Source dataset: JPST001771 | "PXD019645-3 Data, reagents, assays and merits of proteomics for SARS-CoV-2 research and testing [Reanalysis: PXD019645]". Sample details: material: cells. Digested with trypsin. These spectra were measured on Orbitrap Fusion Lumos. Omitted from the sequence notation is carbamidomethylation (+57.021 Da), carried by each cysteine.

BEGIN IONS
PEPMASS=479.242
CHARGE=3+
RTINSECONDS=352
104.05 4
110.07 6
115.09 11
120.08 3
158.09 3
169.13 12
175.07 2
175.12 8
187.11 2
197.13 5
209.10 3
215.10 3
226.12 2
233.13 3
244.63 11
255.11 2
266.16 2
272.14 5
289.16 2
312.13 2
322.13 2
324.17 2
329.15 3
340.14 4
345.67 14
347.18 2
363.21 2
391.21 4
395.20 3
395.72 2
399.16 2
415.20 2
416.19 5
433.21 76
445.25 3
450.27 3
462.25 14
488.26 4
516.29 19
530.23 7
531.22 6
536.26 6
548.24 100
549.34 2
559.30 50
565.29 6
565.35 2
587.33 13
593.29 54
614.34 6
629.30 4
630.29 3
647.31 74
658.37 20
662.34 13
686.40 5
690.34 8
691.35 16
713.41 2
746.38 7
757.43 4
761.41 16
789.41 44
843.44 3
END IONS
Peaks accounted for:
175.12: y1
289.16: y2
433.21: y4
548.24: y5
647.31: y6
746.38: y7
391.21: b4
462.25: b5
593.29: b6
690.34: b7
345.67: b7^2
789.41: b8
395.20: b8^2
158.09: y1-17
272.14: y2-17
329.15: y3-17
415.20: y4-18
416.19: y4-17
530.23: y5-18
531.22: y5-17
629.30: y6-18
630.29: y6-17
363.21: a4
565.29: a6
662.34: a7
761.41: a8
169.13: int. PV-28
187.11: int. VD-28
197.13: int. PV
209.10: int. HA
215.10: int. VD
340.14: int. HAM
536.26: int. PVHAM
104.05: immonium M
110.07: immonium H
Peptide: GPVHAMPVVDSGNR (99%)
PTMs: none | Chemical formula: C60H98N20O19S | Matched intensity: 73% | Cleavages seen: 9 of 13 | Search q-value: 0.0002